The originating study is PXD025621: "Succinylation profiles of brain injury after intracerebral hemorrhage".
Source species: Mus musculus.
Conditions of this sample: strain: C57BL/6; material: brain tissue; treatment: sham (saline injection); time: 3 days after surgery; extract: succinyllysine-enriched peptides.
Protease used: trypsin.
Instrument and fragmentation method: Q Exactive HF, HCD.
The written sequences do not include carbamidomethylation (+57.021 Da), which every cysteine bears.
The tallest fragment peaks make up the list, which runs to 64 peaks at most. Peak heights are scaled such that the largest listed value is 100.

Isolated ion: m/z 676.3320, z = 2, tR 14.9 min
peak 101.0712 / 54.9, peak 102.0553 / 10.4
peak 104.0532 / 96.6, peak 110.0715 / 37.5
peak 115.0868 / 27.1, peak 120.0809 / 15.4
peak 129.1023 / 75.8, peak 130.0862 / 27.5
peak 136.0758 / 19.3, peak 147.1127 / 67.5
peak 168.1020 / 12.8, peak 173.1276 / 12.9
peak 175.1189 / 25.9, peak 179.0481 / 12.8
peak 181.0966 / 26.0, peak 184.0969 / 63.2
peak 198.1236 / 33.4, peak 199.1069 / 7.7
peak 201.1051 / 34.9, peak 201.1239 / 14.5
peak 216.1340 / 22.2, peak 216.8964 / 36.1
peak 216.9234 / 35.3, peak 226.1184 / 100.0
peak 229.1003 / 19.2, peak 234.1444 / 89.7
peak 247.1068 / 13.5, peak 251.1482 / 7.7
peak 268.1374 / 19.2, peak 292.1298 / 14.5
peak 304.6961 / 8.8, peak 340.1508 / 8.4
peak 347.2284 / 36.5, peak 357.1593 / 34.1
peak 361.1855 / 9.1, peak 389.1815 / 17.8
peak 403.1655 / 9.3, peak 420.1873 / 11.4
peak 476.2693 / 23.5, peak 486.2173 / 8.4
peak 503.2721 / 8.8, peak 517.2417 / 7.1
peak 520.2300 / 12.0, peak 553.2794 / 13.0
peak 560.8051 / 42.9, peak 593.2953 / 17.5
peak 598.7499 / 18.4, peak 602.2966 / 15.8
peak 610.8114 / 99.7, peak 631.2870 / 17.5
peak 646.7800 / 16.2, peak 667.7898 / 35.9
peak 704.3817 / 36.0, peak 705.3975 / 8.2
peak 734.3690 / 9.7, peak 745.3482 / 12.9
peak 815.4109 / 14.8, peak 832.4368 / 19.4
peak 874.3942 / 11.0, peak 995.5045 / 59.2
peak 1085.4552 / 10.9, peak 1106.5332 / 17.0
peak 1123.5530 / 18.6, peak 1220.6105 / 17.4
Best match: MPQYQK[+100.0160]ELSK (99%)
Mods: succinylation on K6; Chemical formula: C59H94N14O20S; Monoisotopic mass: 1350.6490 Da; Precursor error: +0.4 ppm; Precursor neutral mass: 1350.649 Da
Peak assignments:
peak 101.0712 / 54.9 <Imm-Q>, peak 102.0553 / 10.4 <Imm-E>
peak 104.0532 / 96.6 <Imm-M>, peak 110.0715 / 37.5 <?>
peak 115.0868 / 27.1 <?>, peak 120.0809 / 15.4 <?>
peak 129.1023 / 75.8 <y1-H2O>, peak 130.0862 / 27.5 <y1-NH3>
peak 136.0758 / 19.3 <Imm-Y>, peak 147.1127 / 67.5 <y1>
peak 168.1020 / 12.8 <?>, peak 173.1276 / 12.9 <LS-CO internal>
peak 175.1189 / 25.9 <?>, peak 179.0481 / 12.8 <?>
peak 181.0966 / 26.0 <?>, peak 184.0969 / 63.2 <?>
peak 198.1236 / 33.4 <PQ-CO internal>, peak 199.1069 / 7.7 <?>
peak 201.1051 / 34.9 <a2>, peak 201.1239 / 14.5 <LS internal>
peak 216.1340 / 22.2 <y2-H2O>, peak 216.8964 / 36.1 <?>
peak 216.9234 / 35.3 <?>, peak 226.1184 / 100.0 <PQ internal>
peak 229.1003 / 19.2 <b2>, peak 234.1444 / 89.7 <y2>
peak 247.1068 / 13.5 <?>, peak 251.1482 / 7.7 <?>
peak 268.1374 / 19.2 <?>, peak 292.1298 / 14.5 <QY internal>
peak 304.6961 / 8.8 <?>, peak 340.1508 / 8.4 <?>
peak 347.2284 / 36.5 <y3>, peak 357.1593 / 34.1 <b3>
peak 361.1855 / 9.1 <?>, peak 389.1815 / 17.8 <PQY internal>
peak 403.1655 / 9.3 <?>, peak 420.1873 / 11.4 <QYQ internal>
peak 476.2693 / 23.5 <y4>, peak 486.2173 / 8.4 <QK[+100.0160]E internal>
peak 503.2721 / 8.8 <?>, peak 517.2417 / 7.1 <PQYQ internal>
peak 520.2300 / 12.0 <?>, peak 553.2794 / 13.0 <y8-H2O^2>
peak 560.8051 / 42.9 <?>, peak 593.2953 / 17.5 <?>
peak 598.7499 / 18.4 <?>, peak 602.2966 / 15.8 <y9-NH3^2>
peak 610.8114 / 99.7 <y9^2>, peak 631.2870 / 17.5 <?>
peak 646.7800 / 16.2 <?>, peak 667.7898 / 35.9 <?>
peak 704.3817 / 36.0 <y5>, peak 705.3975 / 8.2 <?>
peak 734.3690 / 9.7 <?>, peak 745.3482 / 12.9 <PQYQK[+100.0160] internal>
peak 815.4109 / 14.8 <y6-NH3>, peak 832.4368 / 19.4 <y6>
peak 874.3942 / 11.0 <PQYQK[+100.0160]E internal>, peak 995.5045 / 59.2 <y7>
peak 1085.4552 / 10.9 <?>, peak 1106.5332 / 17.0 <y8-NH3>
peak 1123.5530 / 18.6 <y8>, peak 1220.6105 / 17.4 <y9>